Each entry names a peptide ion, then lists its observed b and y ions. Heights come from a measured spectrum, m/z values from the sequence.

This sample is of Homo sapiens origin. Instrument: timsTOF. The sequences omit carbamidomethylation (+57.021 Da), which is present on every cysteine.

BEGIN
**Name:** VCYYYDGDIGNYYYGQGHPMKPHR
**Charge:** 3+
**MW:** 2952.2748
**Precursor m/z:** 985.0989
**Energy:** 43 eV
409.2306 1.000 <y3>
1045.4867 0.933 <y18²⁺>
1103.0001 0.829 <y19²⁺>
921.3447 0.638 <b7>
765.4188 0.609 <y6>
1266.0635 0.552 <y21²⁺>
586.2330 0.524 <b4>
1347.5952 0.524 <y22²⁺>
959.4992 0.514 <y8>
423.1697 0.324 <b3>
END

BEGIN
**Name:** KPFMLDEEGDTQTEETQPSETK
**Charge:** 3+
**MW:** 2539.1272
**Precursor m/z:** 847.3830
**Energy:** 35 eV
632.2817 1.000 <b11²⁺>
377.2031 0.756 <y3>
696.3110 0.686 <b12²⁺>
926.4013 0.686 <b16²⁺>
746.8348 0.667 <b13²⁺>
575.2672 0.628 <y10²⁺>
689.3464 0.545 <y6>
248.1605 0.532 <y2>
617.3480 0.474 <b5>
811.3561 0.461 <b14²⁺>
464.2351 0.455 <y4>
732.3749 0.385 <b6>
1162.5085 0.346 <b10>
561.2878 0.340 <y5>
747.3337 0.333 <y13²⁺>
460.2220 0.327 <y8²⁺>
919.4367 0.327 <y8>
1047.4816 0.276 <b9>
790.3941 0.205 <y7>
1149.5270 0.154 <y10>
1263.5562 0.147 <b11>
861.4175 0.135 <b7>
990.4601 0.064 <b8>
END

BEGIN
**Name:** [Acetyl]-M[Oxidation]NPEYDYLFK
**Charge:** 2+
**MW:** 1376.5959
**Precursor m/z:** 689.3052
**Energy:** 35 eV
1074.5143 1.000 <y8>
294.1812 0.774 <y2>
685.3555 0.774 <y5>
848.4189 0.732 <y6>
304.0962 0.578 <b2>
570.3286 0.535 <y4>
977.4615 0.352 <y7>
1188.5571 0.155 <y9>
END

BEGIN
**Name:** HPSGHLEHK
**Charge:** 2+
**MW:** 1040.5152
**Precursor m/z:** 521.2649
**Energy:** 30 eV
904.4636 1.000 <y8>
807.4108 0.772 <y7>
284.1717 0.724 <y2>
379.1725 0.724 <b4>
516.2314 0.699 <b5>
629.3154 0.545 <b6>
895.4169 0.521 <b8>
526.2984 0.471 <y4>
663.3573 0.463 <y5>
758.3580 0.455 <b7>
720.3787 0.415 <y6>
235.1190 0.374 <b2>
413.2143 0.268 <y3>
END

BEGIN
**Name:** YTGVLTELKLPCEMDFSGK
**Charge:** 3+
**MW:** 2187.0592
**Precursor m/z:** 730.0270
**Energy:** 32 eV
534.2922 1.000 <b5>
559.8264 0.850 <b10²⁺>
688.3682 0.676 <b12²⁺>
553.2617 0.670 <y5>
712.8492 0.538 <y12²⁺>
818.4097 0.532 <b14²⁺>
827.8944 0.503 <y14²⁺>
421.2082 0.486 <b4>
322.1397 0.451 <b3>
884.4364 0.393 <y15²⁺>
764.3825 0.382 <b7>
777.3705 0.382 <y13²⁺>
656.3073 0.376 <y11²⁺>
962.4814 0.318 <y17²⁺>
265.1183 0.301 <b2>
1070.4281 0.283 <y9>
933.9706 0.266 <y16²⁺>
1013.0052 0.231 <y18²⁺>
877.4666 0.127 <b8>
1118.6456 0.069 <b10>
END

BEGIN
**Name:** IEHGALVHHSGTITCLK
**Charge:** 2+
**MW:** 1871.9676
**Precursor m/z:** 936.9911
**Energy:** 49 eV
508.2514 1.000 <b5>
720.4039 0.723 <b7>
621.3355 0.714 <b6>
792.4284 0.669 <y7>
380.1928 0.607 <b3>
879.4604 0.607 <y8>
420.2275 0.527 <y3>
521.2752 0.527 <y4>
1153.5782 0.393 <y10>
1016.5193 0.375 <y9>
1252.6467 0.241 <y11>
634.3593 0.170 <y5>
END

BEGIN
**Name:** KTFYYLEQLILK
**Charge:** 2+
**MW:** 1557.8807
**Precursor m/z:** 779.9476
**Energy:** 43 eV
486.3650 1.000 <y4>
743.4662 0.363 <y6>
1182.6769 0.317 <y9>
856.5502 0.292 <y7>
373.2809 0.262 <y3>
1019.6136 0.221 <y8>
703.3450 0.192 <b5>
1073.5303 0.192 <b8>
945.4716 0.171 <b7>
816.4291 0.104 <b6>
1329.7454 0.075 <y10>
1186.6143 0.038 <b9>
END

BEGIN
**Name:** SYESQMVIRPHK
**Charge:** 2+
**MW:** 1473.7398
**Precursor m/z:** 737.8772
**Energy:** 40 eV
537.3256 1.000 <y4>
1008.5771 0.851 <y8>
880.5186 0.819 <y7>
1095.6091 0.734 <y9>
749.4781 0.585 <y6>
381.2245 0.564 <y3>
595.2358 0.564 <b5>
726.2763 0.447 <b6>
380.1452 0.383 <b3>
825.3447 0.287 <b7>
1191.5826 0.213 <b10>
650.4097 0.202 <y5>
1224.6517 0.096 <y10>
1328.6416 0.096 <b11>
END

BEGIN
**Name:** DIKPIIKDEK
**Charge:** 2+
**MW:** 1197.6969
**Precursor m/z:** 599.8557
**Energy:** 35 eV
519.2773 1.000 <y4>
842.4982 0.846 <y7>
357.2133 0.432 <b3>
632.3614 0.365 <y5>
567.3501 0.336 <b5>
923.5560 0.336 <b8>
745.4454 0.292 <y6>
680.4341 0.253 <b6>
229.1183 0.201 <b2>
276.1554 0.188 <y2>
391.1823 0.182 <y3>
970.5931 0.182 <y8>
454.2660 0.164 <b4>
1052.5986 0.164 <b9>
808.5291 0.104 <b7>
END